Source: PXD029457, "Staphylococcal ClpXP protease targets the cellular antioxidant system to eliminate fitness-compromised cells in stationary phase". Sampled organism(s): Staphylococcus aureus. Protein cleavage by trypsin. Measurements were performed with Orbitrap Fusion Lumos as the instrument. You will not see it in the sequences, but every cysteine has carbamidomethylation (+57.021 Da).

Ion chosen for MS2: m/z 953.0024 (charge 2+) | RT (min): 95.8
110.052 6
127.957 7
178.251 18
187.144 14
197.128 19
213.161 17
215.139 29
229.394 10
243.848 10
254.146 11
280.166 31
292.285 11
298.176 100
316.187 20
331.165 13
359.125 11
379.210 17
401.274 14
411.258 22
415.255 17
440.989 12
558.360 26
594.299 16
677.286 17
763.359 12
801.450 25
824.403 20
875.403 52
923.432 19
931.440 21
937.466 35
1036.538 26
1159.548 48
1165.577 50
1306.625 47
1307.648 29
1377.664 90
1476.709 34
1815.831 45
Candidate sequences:
  ITTIVAFNEDQDLNALK | 0.99
Modified residues: none
Formula: C84H137N21O29
Monoisotopic mass: 1903.9891 Da
Precursor mass error: +0.6 ppm
Backbone bonds with an ion: 7 of 16
Precursor neutral mass: 1903.990 Da
Order not fixed by the main ion series: I1-T2, I4-V5, N8-D10, Q11-D12, L13-K17
Annotation:
187.144  a2
197.128  b2-H2O
213.161  int(IV)
215.139  b2
298.176  b3-H2O
316.187  b3
411.258  b4-H2O
415.255  int(TTIV)
558.360  y5
801.450  y7
1159.548  y10
1306.625  y11
1377.664  y12